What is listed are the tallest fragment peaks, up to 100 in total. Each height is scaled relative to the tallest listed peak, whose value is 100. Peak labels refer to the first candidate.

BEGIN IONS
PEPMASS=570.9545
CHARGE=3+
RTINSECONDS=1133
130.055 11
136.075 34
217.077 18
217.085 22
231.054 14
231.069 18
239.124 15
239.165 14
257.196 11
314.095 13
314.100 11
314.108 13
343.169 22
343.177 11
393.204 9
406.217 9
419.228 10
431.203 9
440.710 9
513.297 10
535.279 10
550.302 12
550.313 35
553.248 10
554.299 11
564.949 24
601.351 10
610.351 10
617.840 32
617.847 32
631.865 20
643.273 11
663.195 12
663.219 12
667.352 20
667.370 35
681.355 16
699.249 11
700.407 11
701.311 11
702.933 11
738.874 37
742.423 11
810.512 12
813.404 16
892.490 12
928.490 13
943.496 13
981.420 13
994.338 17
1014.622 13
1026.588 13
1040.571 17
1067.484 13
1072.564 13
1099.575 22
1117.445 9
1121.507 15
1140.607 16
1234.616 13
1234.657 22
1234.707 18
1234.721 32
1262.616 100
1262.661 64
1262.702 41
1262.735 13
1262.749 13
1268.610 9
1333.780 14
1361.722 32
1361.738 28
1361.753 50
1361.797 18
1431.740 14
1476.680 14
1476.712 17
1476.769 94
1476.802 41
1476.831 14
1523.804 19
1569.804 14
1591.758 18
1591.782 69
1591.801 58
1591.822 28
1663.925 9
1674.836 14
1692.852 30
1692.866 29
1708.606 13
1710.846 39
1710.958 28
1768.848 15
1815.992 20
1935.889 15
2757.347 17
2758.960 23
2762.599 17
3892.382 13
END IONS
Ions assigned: immonium Y 136.075; y2-H2O 217.085; b3 343.169; internal VGYV 419.228; b10++ 550.302; precursor-H2O+++ 564.949; internal PRFISV 700.407; b13++ 738.874; b8 943.496; a11 1234.657; b11 1262.661; b12 1361.738; b13 1476.769; b14 1591.782; precursor 1710.846
Match: RGEPRFISVGYVDDT, 0.98
PTMs: none
Calculated mass: 1709.8373 Da
Precursor mass error: +2.6 ppm
Intensity explained: 24%
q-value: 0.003
Order not shown by the fragments: R1-E3, P4-S8, V9-G10

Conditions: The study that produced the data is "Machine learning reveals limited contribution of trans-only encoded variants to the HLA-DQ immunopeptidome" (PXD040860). The sample was obtained from Homo sapiens. HLA-DQ-bound peptides were purified with an HLA-DQ-specific antibody from 16 HLA-homozygous B lymphoblastoid cell lines covering 14 frequent HLA-DQ molecules. The data were used to train and evaluate a peptide presentation predictor and to test whether trans-only HLA-DQ alpha/beta variants contribute to the HLA-DQ immunopeptidome. Each cell line's eluate was fractionated by reversed-phase HPLC, and each fraction was run separately. Conditions of this sample: run type: fraction series; strain: IHW09023; material: HLA-homozygous B lymphoblastoid cells; medium: RPMI with 15% fetal bovine serum and sodium pyruvate; extract: HLA-DQ-bound peptides (SPVL3 antibody affinity eluate); fraction: RP-HPLC fraction 21. The peptides were analyzed without enzymatic digestion. Mass spectrometer: TripleTOF 5600.